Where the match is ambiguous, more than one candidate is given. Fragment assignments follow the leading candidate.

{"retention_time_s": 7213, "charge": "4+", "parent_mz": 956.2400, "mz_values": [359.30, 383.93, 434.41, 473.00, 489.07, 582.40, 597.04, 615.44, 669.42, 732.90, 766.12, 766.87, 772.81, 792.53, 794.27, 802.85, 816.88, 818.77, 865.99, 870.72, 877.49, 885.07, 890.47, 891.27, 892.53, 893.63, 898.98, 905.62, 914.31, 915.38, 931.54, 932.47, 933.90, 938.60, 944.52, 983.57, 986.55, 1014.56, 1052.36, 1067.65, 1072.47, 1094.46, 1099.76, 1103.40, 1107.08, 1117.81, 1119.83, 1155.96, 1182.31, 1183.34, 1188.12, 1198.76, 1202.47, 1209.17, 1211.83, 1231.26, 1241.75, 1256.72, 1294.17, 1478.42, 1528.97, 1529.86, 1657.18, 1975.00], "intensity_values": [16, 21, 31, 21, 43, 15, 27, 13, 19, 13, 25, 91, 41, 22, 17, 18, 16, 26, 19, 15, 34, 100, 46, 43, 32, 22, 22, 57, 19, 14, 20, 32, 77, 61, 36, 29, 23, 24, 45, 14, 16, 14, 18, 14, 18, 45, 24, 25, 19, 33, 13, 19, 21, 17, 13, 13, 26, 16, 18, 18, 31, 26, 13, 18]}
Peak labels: y8^2+ or b8^2+ at 434.41 | b28^2+ at 1528.97 | b23^2+ at 1241.75 | b9 at 1014.56 | a9 at 986.55 | b14^2+ at 792.53 | y7^2+ at 383.93 | y6 at 669.42 | y27^2+ or b27^2+ at 1478.42 | b20^2+ at 1099.76 | b11 at 1256.72 | y3 at 359.30
Possible sequences:
- LILNPDNSFEILVDQSVVNSGNLLNDMTPPVNPSR [0.90]
Modified residues: none; Formula: C166H269N45O56S; Calculated monoisotopic mass: 3820.9306 Da; Error: +0.1 ppm; Bonds covered: 8 of 34; Protein: Calnexin (CANX, P27824); Position in protein: 240-274; Protein's organism: Homo sapiens; Precursor neutral mass: 3820.931 Da; Order not fixed by the main ion series: L1-F9, E10-I11, L12-D14, Q15-S20, G21-L23, L24-T28, P30-N32, P33-R35

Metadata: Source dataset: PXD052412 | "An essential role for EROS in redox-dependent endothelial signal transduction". Source organism: Homo sapiens. Conditions of this sample: strain: HUVEC; material: cells. The digest was prepared with trypsin. The instrument was LTQ Orbitrap Elite, and the fragmentation method was CID. Low-resolution MS/MS; allow 0.5 m/z on fragment masses.